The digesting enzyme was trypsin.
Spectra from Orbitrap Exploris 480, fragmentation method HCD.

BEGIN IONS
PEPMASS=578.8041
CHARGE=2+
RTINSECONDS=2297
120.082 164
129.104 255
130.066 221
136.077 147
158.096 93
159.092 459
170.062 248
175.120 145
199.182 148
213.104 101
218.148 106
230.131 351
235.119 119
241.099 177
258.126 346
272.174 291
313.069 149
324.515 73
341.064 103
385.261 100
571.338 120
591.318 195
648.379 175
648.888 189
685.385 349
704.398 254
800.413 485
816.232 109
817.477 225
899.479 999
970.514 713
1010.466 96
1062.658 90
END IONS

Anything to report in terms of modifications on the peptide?
No, nothing to report.

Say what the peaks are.
175.12 [y1 +R]; 272.17 [y2 +P]; 385.26 [y3 +L]; 571.34 [y4 +W]; 685.39 [y5 +N]; 800.41 [y6 +D]; 899.48 [y7 +V]; 970.51 [y8 +A]; 258.13 [b2 +WA]; 158.10 [y1-NH3]; 230.13 [a2]; 159.09 [imm. W]

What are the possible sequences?
WAVDNWLPR
Confidence in the match: 99%
Runners-up: nothing close

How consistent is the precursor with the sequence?
Using the theoretical m/z of 578.7985, one obtains an error of +9.6 ppm.